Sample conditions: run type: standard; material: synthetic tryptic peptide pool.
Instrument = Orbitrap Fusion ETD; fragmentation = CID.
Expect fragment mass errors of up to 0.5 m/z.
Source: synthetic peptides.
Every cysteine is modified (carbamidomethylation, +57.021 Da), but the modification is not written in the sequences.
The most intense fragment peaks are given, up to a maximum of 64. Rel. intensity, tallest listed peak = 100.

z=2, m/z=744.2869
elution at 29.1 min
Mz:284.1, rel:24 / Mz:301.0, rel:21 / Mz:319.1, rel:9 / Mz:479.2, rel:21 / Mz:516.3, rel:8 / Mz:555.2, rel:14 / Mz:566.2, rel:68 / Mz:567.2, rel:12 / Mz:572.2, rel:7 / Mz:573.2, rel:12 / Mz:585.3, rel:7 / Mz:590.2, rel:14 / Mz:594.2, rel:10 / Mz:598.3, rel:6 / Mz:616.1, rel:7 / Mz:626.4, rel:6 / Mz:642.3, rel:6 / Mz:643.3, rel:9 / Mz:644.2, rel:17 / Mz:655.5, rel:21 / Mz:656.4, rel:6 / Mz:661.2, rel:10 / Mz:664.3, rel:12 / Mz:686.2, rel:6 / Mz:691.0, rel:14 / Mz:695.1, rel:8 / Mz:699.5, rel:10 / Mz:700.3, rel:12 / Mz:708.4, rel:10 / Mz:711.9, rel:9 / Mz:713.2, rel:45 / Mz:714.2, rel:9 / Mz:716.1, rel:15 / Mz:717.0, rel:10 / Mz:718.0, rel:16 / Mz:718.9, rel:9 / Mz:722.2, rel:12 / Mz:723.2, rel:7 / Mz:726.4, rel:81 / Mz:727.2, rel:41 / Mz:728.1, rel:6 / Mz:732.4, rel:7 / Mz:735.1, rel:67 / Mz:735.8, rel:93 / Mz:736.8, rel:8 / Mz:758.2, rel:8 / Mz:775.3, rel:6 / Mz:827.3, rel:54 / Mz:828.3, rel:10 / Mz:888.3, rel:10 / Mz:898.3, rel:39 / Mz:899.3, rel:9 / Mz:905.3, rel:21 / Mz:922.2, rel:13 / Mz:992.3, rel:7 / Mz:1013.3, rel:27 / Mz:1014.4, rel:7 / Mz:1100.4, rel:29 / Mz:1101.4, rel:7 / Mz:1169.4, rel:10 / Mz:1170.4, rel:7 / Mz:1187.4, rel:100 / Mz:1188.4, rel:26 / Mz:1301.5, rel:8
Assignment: WNSSDANFSCYH
ID confidence: almost certain, 99%
Modifications: only the fixed ones
Formula: C64H82N18O22S
Calculated mass: 1486.5572 Da
Error: +1.4 ppm
Matched intensity: 61%
Bonds covered: 10 of 11
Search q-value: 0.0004
Precursor neutral mass: 1486.559 Da
Peptide ends: one end was not made by the enzyme
Stretches of unproven order: Y11-H12
Matched peaks: 1187.4 is y10 | 566.2 is y4 | 735.1 is precursor-H2O^2 | 827.3 is y6 | 713.2 is y5 | 898.3 is y7 | 1100.4 is y9 | 1013.3 is y8 | 1188.4 is y10+i | 284.1 is b2-NH3 | 301.0 is b2 | 479.2 is y3 | 905.3 is b8-NH3 | 644.2 is b6-NH3 | 590.2 is b5 | 922.2 is b8 | 573.2 is b5-NH3 | 567.2 is y4+i | 828.3 is y6+i | 661.2 is b6 | 1169.4 is b10 | 594.2 is y10^2 | 643.3 is b6-H2O | 319.1 is y2 | 714.2 is y5+i | 899.3 is y7+i | 758.2 is b7-NH3 | 1301.5 is y11 | 992.3 is b9-NH3 | 1101.4 is y9+i | 1014.4 is y8+i | 572.2 is b5-H2O | 642.3 is y11-H2O^2 | 775.3 is b7